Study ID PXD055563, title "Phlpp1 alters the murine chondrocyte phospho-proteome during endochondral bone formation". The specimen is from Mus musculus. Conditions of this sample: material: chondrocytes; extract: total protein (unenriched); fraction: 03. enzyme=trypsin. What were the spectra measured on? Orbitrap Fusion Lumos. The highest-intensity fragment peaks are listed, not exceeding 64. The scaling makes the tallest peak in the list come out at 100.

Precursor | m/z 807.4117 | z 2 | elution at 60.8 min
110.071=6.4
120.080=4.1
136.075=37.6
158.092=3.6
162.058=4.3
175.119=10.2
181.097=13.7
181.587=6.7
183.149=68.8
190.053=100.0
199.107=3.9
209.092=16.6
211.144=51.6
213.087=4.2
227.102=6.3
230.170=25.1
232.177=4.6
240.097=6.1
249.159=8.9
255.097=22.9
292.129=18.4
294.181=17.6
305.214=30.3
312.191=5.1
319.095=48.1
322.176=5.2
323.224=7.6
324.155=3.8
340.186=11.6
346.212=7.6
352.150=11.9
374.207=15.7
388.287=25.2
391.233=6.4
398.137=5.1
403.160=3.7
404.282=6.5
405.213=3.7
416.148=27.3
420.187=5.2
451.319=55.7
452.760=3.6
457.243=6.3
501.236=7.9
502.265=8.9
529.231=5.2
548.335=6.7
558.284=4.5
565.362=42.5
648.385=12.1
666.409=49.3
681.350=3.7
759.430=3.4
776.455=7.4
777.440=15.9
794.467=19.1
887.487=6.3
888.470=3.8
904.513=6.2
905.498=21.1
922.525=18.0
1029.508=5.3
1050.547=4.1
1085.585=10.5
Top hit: [+42.0106]-M[+15.9949]EPLYQQTNK[+304.2071] 99%
Monoisotopic mass: 1612.8091 Da
Intensity explained: 77%
Bonds covered: 9 of 9
From protein: Golgi SNAP receptor complex member 2 (Gosr2, O35166)
Residues: 1-10
Neutral mass: 1612.809 Da
Labelled peaks: 451.32 [y_1], 565.36 [y_2], 666.41 [y_3], 794.47 [y_4], 922.53 [y_5], 1085.59 [y_6], 190.05 [b_1], 319.10 [b_2], 416.15 [b_3], 529.23 [b_4], 548.34 [y_2-17], 776.46 [y_4-18], 777.44 [y_4-17], 904.51 [y_5-18], 905.50 [y_5-17], 452.76 [y_5-18(2+)], 255.10 [b_2-64], 352.15 [b_3-64], 398.14 [b_3-18], 162.06 [a_1], 501.24 [a_4], 183.15 [internal PL-28], 199.11 [internal EP-28], 209.09 [internal EP-18], 211.14 [internal PL], 227.10 [internal EP], 292.13 [internal YQ], 322.18 [internal EPL-18], 340.19 [internal EPL], 374.21 [internal PLY], 405.21 [internal LYQ], 420.19 [internal YQQ], 502.27 [internal PLYQ], 136.08 [Imm-Y], 305.21 [intact tag]